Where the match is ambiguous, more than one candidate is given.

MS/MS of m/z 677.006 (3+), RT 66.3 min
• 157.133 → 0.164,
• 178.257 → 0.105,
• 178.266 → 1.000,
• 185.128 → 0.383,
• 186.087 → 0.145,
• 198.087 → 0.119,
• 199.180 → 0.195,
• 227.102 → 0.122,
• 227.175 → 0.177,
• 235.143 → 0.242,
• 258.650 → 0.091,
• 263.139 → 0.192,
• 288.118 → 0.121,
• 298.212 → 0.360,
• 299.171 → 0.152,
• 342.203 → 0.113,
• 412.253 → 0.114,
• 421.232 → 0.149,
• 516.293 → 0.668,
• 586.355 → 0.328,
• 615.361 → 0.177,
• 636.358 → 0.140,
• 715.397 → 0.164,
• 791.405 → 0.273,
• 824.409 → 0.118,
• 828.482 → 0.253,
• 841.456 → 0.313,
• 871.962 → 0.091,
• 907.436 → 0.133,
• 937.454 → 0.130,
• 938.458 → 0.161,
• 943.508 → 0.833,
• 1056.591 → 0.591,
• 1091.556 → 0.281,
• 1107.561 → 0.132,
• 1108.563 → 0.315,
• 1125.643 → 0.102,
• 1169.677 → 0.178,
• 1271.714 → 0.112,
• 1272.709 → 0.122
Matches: {"ANILIM(+15.99)DTGENPEVPFPR": "90%"}
Mods: oxidation on M6
Elemental formula: C89H141N23O29S
Calculated mass: 2027.9986 Da
Backbone bonds with an ion: 6 of 17
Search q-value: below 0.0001
Matched peaks: 516.293 -> y4; 841.456 -> y7; 615.361 -> y5; 299.171 -> b3; 421.232 -> y7^2+; 186.087 -> b2; 288.118 -> internal-TGE; 412.253 -> b4; 258.650 -> y4^2+

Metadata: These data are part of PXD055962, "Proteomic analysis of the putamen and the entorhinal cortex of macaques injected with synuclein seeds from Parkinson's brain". The sample: organism: Papio (baboon). Digestion of the proteins employed trypsin. MS/MS on Orbitrap Fusion Lumos, fragmentation by HCD.